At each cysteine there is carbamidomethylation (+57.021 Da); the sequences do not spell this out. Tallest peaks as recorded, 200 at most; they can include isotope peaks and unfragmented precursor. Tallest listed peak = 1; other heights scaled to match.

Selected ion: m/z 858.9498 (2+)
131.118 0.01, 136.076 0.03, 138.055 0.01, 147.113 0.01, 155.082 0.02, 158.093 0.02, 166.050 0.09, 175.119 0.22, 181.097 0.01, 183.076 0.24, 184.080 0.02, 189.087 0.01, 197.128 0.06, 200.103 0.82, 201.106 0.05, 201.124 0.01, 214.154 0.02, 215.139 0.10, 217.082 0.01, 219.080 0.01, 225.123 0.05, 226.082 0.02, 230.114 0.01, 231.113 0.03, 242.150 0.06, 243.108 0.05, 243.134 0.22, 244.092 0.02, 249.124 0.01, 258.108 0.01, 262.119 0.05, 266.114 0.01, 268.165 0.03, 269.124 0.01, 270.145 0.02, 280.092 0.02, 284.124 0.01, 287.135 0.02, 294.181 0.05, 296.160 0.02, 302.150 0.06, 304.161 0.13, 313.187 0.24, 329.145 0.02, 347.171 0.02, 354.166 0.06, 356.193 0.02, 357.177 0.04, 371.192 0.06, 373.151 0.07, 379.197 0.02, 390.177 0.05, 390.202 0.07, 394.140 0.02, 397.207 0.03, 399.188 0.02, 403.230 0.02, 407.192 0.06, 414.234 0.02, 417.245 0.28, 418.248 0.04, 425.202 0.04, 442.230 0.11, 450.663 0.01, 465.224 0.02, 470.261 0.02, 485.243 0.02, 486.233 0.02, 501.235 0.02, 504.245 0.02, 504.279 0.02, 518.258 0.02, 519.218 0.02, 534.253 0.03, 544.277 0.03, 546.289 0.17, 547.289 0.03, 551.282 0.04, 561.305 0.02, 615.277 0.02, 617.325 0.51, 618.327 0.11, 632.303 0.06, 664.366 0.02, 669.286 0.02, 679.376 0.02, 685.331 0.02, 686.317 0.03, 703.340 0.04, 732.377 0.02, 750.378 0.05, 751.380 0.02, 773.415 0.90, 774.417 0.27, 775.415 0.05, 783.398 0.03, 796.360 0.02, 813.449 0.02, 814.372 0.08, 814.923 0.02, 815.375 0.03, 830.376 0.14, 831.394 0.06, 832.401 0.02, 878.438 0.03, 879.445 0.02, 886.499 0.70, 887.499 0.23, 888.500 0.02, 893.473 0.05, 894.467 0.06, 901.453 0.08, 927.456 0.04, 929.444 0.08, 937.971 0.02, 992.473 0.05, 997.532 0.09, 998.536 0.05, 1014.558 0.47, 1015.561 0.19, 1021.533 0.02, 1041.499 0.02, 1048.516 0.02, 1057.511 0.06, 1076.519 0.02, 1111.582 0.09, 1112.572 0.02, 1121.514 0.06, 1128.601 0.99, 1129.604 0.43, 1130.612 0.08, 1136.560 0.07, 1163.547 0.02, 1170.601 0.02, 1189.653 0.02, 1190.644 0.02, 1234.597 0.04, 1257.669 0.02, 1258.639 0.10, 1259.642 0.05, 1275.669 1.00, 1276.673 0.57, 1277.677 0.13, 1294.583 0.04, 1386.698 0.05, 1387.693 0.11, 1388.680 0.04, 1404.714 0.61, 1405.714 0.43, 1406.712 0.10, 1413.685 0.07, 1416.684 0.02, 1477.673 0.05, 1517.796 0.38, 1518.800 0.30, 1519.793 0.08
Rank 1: AQLEFNQIK[Formyl]AEIER
Probability: 90%
Other possibilities: nothing close
Modifications: formylation on K9
Elemental formula: C75H121N21O25
Calculated monoisotopic mass: 1715.8842 Da
Precursor error: +0.5 ppm
Matched intensity: 83%
Cleavages seen: 12 of 13
Interpreted peaks: y1 = 175.119 | y2 = 304.161 | y3 = 417.245 | y4 = 546.289 | y5 = 617.325 | y6 = 773.415 | y7 = 886.499 | y8 = 1014.558 | y9 = 1128.601 | y10 = 1275.669 | y11 = 1404.714 | y12 = 1517.796 | b2 = 200.103 | b3 = 313.187 | b4 = 442.230 | b6 = 703.340 | b7 = 831.394 | y1-17 = 158.093 | y2-17 = 287.135 | y8-17 = 997.532 | y9-17 = 1111.582 | y10-18 = 1257.669 | y10-17 = 1258.639 | y11-18 = 1386.698 | y11-17 = 1387.693 | y13-17^2 = 814.923 | b2-17 = 183.076 | b3-17 = 296.160 | b4-17 = 425.202 | b6-18 = 685.331 | b6-17 = 686.317 | b7-17 = 814.372 | b8-17 = 927.456 | a4 = 414.234 | internal QL-28 = 214.154 | internal LE-28 = 215.139 | internal LE-18 = 225.123 | internal QL = 242.150 | internal NQ = 243.108 | internal LE = 243.134 | internal FN = 262.119 | internal NQI = 356.193 | internal K[Formyl]AE = 357.177 | internal QLE = 371.192 | internal FNQ = 390.177 | internal LEF = 390.202 | internal IK[Formyl]AE = 470.261 | internal LEFN = 504.245 | internal QLEF = 518.258 | internal EFNQ = 519.218 | b2-17 isotope = 184.080 | b2 isotope = 201.106 | y3 isotope = 418.248 | y4 isotope = 547.289 | y5 isotope = 618.327 | y6 isotope = 774.417 | y6 2nd isotope = 775.415 | b7-17 isotope = 815.375 | b7 isotope = 832.401 | y7 isotope = 887.499 | y7 2nd isotope = 888.500 | y8-17 isotope = 998.536 | y8 isotope = 1015.561 | y9 isotope = 1129.604 | y9 2nd isotope = 1130.612 | y10-17 isotope = 1259.642 | y10 isotope = 1276.673 | y10 2nd isotope = 1277.677 | y11 isotope = 1405.714 | y11 2nd isotope = 1406.712 | y12 isotope = 1518.800 | y12 2nd isotope = 1519.793

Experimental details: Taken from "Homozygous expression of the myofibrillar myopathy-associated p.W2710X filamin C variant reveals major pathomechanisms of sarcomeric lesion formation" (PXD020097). The sample was obtained from Mus musculus. Laser microdissection of type I and II soleus fiber sarcoplasm; formic acid lysis, reduction/alkylation, tryptic digestion; ~200 ng peptides on UltiMate 3000 nano LC coupled to Q Exactive, label-free DDA; Mascot search, spectral counting. Recorded for this sample: material: soleus muscle fiber sarcoplasm, laser-microdissected; extract: tryptic digest. Digestion protease: trypsin. Data acquired on Q Exactive.